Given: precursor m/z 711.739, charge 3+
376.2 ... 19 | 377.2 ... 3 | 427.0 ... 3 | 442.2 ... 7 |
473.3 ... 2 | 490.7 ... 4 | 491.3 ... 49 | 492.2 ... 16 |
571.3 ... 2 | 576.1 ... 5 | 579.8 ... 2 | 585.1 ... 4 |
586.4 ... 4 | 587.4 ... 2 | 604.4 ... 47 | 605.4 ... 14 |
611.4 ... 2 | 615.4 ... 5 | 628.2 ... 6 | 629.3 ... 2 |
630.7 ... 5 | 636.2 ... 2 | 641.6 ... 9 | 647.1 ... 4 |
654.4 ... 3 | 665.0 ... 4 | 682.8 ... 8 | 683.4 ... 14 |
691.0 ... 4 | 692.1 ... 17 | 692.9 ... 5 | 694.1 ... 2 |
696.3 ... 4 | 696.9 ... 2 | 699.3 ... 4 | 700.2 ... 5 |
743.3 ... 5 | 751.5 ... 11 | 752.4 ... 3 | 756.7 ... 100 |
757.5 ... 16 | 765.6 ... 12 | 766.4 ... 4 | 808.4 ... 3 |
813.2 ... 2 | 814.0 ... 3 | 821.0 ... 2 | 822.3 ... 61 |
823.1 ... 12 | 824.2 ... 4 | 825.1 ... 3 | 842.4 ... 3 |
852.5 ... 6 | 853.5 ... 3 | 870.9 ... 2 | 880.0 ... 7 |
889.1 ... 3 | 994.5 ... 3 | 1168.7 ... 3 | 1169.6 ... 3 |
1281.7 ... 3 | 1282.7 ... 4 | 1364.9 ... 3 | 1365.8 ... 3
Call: LLLQGEADQSLLTFIDK[TMT6plex]
How sure: 0.99
Chemical formula: C94[13C]4H162N21[15N]O30 | Share of listed intensity explained: 68% | Species: Homo sapiens | Observed mass: 2132.195 Da | Order not shown by the fragments: L1-E6, A7-L11
Ions assigned: y1 376.2; y1 isotope 377.2; y2 491.3; y2 isotope 492.2; y3-H2O 586.4; y3 604.4; y3 isotope 605.4; b12^2 641.6; b6 654.4; b13-H2O^2 682.8; b13^2 692.1; y4 751.5; y4 isotope 752.4; b14-H2O^2 756.7; b14^2 765.6; b15^2 822.3; y5 852.5; y5 isotope 853.5; b11 1168.7; b12 1281.7

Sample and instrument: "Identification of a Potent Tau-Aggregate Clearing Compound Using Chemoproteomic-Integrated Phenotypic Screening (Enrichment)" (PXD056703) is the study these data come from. Organism(s): Homo sapiens. The sample: strain: SH-SY5Y; material: cell lysate; extract: streptavidin enrichment of probe-labelled proteins. Proteolysis: trypsin. Spectra were acquired by CID fragmentation; the instrument was Orbitrap Fusion Lumos. The fragment scans are low resolution (about ±0.5 m/z).